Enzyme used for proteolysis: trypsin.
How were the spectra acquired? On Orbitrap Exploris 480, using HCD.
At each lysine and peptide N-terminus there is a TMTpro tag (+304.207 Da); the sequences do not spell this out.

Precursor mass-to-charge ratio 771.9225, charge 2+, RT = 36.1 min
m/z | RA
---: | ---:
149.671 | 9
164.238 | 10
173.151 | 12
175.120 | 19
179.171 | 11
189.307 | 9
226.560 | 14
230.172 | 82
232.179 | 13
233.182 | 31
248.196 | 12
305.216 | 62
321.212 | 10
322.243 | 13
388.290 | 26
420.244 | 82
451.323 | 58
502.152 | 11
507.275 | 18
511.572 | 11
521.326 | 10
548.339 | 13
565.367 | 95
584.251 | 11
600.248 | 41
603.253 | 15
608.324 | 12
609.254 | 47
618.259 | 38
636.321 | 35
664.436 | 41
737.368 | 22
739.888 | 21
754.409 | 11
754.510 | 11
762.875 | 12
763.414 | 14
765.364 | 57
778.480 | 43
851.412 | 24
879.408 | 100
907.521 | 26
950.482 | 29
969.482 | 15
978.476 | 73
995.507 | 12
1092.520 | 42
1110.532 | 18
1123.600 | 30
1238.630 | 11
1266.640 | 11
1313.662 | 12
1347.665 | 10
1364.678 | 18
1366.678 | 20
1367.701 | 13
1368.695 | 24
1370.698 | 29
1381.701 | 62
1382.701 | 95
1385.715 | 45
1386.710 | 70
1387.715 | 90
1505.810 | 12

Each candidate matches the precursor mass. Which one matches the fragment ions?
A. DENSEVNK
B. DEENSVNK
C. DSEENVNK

C. b and y ions with a match: 8 for A, 8 for B and 13 for C.

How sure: high
Identified fragments: cleaved tag at 305.22, b1 at 420.24, y1 at 451.32, b2 at 507.28, y2-NH3 at 548.34, y2 at 565.37, a3 at 608.32, b3 at 636.32, y3 at 664.44, a4 at 737.37, precursor-NH3++ at 763.41, b4 at 765.36, y4 at 778.48, a5 at 851.41, b5 at 879.41, y5 at 907.52, a6 at 950.48, b6 at 978.48, b7 at 1092.52, y7 at 1123.60